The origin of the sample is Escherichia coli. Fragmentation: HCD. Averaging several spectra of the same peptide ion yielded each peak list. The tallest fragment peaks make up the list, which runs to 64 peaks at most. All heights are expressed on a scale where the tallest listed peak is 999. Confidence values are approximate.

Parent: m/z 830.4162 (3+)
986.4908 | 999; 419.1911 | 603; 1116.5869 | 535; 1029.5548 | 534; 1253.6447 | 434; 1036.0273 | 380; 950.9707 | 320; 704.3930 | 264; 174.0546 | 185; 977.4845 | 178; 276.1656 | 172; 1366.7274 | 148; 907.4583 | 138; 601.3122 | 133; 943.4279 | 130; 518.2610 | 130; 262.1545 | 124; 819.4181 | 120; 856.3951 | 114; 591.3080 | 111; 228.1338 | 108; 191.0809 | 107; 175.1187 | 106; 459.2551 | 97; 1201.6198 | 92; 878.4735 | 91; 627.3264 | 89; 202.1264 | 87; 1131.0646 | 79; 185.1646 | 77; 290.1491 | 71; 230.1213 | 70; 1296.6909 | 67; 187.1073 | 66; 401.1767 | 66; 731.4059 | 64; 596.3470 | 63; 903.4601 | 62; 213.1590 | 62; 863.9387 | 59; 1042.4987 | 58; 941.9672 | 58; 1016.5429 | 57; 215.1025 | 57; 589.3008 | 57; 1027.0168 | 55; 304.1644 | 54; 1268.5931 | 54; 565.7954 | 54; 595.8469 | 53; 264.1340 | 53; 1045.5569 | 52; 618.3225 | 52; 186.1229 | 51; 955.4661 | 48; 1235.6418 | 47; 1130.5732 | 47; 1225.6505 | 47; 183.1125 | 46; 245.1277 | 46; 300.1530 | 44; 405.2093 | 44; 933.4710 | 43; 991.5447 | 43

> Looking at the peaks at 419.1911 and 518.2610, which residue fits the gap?
The interval measures 99.0699 and matches valine (V), residue mass 99.0684.

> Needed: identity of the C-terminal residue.
R, arginine.

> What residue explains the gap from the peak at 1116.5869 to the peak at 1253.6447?
Difference 137.0578, in line with histidine (H) (residue mass 137.0589).

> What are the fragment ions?
y1 = 175.1187, internal SV = 187.1073, internal W(+3.99)V-28 = 262.1545, y2 = 276.1656, internal W(+3.99)V = 290.1491, internal LW(+3.99) = 304.1644, b3-18 = 401.1767, y3 = 405.2093, b3 = 419.1911, b4 = 518.2610, b5 = 589.3008, y5 = 591.3080, y11-18^2 = 618.3225, y11^2 = 627.3264, y6 = 704.3930, y13-18^2 = 731.4059, y7 = 819.4181, y15^2 = 863.9387, y16^2 = 907.4583, y17-18^2 = 941.9672, y17^2 = 950.9707, y18-18^2 = 977.4845, y18^2 = 986.4908, y19-18^2 = 1027.0168, y9 = 1029.5548, y19^2 = 1036.0273, y10 = 1116.5869, y20^2 = 1131.0646, y11-18 = 1235.6418, y11 = 1253.6447, y12 = 1366.7274

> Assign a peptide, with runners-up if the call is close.
DLW(+3.99)VASSC(+57.02)SLLHSPIDLSVETR (99%)

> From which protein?
5-methyltetrahydropteroyltriglutamate--homocysteine methyltransferase (metE, P25665), residues 316 to 337.

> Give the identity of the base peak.
Peak at m/z 986.4908, assigned y18^2: the last 18 residues (ASSCSLLHSPIDLSVETR), charge 2+.